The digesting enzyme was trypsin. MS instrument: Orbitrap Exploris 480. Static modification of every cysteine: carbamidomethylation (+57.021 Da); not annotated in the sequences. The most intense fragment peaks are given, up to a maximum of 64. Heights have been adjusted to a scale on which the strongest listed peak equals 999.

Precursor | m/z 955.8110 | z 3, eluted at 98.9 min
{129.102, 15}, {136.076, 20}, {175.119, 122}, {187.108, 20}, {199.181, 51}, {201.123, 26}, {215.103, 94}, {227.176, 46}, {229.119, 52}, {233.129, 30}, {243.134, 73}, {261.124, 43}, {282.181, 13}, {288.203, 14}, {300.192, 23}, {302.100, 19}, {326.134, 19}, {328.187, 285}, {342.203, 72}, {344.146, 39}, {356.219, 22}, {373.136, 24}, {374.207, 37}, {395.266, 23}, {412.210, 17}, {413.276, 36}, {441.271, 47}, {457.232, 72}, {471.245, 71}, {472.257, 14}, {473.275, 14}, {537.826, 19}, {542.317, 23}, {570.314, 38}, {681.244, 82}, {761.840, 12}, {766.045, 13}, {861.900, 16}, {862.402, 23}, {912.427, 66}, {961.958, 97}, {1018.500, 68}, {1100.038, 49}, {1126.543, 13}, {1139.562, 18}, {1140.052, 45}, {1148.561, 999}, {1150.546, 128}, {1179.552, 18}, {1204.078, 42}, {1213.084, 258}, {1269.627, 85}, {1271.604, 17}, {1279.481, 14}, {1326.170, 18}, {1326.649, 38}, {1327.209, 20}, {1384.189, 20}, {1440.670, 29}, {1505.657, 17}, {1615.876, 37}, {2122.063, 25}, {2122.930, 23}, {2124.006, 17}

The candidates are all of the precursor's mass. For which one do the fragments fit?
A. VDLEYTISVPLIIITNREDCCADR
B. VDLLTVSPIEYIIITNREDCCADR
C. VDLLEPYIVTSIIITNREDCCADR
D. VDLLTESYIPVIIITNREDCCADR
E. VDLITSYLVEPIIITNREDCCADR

C; VDLLEPYIVTSIIITNREDCCADR. Series b and y, matched ions: 8 for A, 10 for B, 16 for C, 10 for D and 10 for E.

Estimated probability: 99%
Interpreted peaks: 1148.561 = y19++, 328.187 = b3, 1213.084 = y20++, 175.119 = y1, 961.958 = y16++, 215.103 = b2, 1269.627 = y21++, 681.244 = y5, 243.134 = LE internal, 342.203 = DLL internal, 471.245 = DLLE internal, 1018.500 = y17++, 912.427 = y15++, 229.119 = DL internal, 199.181 = LL-CO internal, 1100.038 = y18++, 441.271 = b4, 227.176 = LL internal, 1140.052 = y19-NH3++, 261.124 = PY internal, 1204.078 = y20-H2O++, 570.314 = b5, 374.207 = PYI internal, 413.276 = a4, 233.129 = PY-CO internal, 201.123 = VT internal, 300.192 = a3, 542.317 = a5, 862.402 = y14++ isotope, 356.219 = LLE internal, 136.076 = immonium Y, 187.108 = a2, 1326.170 = y22++, 1139.562 = y19-H2O++, 1505.657 = y12-NH3, 861.900 = y14++, 1279.481 = y10-NH3, 473.275 = PYIV internal, 761.840 = y12++